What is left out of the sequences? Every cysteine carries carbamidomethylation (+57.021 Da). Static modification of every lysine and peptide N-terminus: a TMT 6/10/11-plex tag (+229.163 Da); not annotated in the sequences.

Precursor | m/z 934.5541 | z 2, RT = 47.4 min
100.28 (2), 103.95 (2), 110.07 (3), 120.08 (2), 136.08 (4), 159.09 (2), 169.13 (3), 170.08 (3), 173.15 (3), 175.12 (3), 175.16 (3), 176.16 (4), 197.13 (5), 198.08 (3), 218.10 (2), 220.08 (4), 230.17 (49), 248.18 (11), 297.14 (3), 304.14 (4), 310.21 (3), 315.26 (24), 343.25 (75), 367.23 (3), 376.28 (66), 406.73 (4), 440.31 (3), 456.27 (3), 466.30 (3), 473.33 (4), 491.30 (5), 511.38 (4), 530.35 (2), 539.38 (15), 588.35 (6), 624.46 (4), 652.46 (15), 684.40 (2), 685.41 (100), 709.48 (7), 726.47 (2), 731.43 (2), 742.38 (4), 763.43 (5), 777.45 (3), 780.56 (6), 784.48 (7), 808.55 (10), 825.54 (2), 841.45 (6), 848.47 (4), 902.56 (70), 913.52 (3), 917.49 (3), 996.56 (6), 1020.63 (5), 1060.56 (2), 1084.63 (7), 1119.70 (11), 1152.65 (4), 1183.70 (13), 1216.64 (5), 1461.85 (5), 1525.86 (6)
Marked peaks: y1 376.28, y2 491.30, y3 588.35, y4 685.41, y5 784.48, y6 913.52, y7 1060.56, y9 1216.64, y12 1525.86, y12++ 763.43, b1 343.25, b2 440.31, b3 539.38, b4 652.46, b5 709.48, b6 808.55, b8 1084.63, b9 1183.70, y7-CH4SO 996.56, y9-CH4SO 1152.65, y12-CH4SO 1461.85, y12-CH4SO++ 731.43, b8-CH4SO 1020.63, b9-CH4SO 1119.70, a1 315.26, a3 511.38, a4 624.46, a6 780.56, precursor-CH4SO++ 902.56, int. PV-CO 169.13, int. PV 197.13, int. PVI 310.21, int. PVIG 367.23, int. PVIGV 466.30, tag ion 230.17
Candidates:
  LPVIGVM[+15.9949]EVPPDK (0.99)
Mods: oxidation on M7
Elemental formula: C80[13C]8H148N16[15N]2O23S
Calculated mass: 1867.0895 Da
Error: +2.2 ppm
Protein match: UTP--glucose-1-phosphate uridylyltransferase (galU, A0A6P1ZF85)
Protein's organism: Oceanidesulfovibrio marinus

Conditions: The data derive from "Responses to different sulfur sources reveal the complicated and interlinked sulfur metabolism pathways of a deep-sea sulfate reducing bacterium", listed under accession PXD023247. Sample organism: Oceanidesulfovibrio marinus. Sample details: run type: fraction series; strain: CS1; material: cells. Peptides were produced with trypsin as the protease. Instrument: Q Exactive Plus (fragmentation by HCD).